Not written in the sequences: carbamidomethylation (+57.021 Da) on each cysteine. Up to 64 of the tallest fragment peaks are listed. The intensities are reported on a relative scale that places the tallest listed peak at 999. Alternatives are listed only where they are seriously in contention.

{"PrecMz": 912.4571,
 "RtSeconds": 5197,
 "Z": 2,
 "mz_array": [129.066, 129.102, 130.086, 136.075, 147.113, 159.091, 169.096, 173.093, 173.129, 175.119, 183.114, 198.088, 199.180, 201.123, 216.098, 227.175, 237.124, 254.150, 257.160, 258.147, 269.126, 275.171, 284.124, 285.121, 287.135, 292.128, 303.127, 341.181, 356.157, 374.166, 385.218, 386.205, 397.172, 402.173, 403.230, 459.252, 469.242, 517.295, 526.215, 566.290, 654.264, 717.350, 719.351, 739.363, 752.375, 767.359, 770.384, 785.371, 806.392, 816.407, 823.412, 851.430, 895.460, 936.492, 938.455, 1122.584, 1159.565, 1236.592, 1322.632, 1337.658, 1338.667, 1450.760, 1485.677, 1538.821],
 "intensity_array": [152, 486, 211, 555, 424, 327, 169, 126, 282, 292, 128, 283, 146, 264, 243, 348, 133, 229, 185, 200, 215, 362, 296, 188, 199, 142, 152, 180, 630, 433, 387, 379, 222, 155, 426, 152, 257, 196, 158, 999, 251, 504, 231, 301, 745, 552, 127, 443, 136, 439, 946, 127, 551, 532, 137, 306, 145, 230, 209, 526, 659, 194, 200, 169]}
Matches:
  ASQSINTWLAWYQQK, 0.99
Modified residues: none
Formula: C84H122N22O24
Theoretical neutral mass: 1822.9002 Da
Explained intensity: 62%
Bonds covered: 11 of 14
Taxon: Homo sapiens
Observed mass: 1822.900 Da
Stretches of unproven order: A1-Q3, N6-T7
Interpreted peaks:
  129.102 y1-H2O
  130.086 y1-NH3
  136.075 imm. Y
  147.113 y1
  159.091 imm. W
  173.129 internal SI-CO
  183.114 internal SI-H2O
  198.088 internal SQ-H2O
  201.123 internal SI
  216.098 internal SQ
  257.160 y2-H2O
  258.147 y2-NH3
  269.126 b3-H2O
  275.171 y2
  285.121 internal SQS-H2O
  287.135 b3
  292.128 internal YQ
  303.127 internal SQS
  356.157 b4-H2O
  374.166 b4
  385.218 y3-H2O
  386.205 y3-NH3
  403.230 y3
  469.242 b5-H2O
  566.290 y4
  752.375 y5
  806.392 y6-NH3
  823.412 y6
  936.492 y7
  1122.584 y8
  1337.658 y10
  1338.667 y10 isotope
  1450.760 y11

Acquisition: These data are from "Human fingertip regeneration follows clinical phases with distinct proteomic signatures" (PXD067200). Organism: Homo sapiens. Sample conditions: material: wound fluid; clinical group: fingertip amputation wound; treatment: silicone finger cap. The protease used was trypsin. Instrument: Q Exactive HF.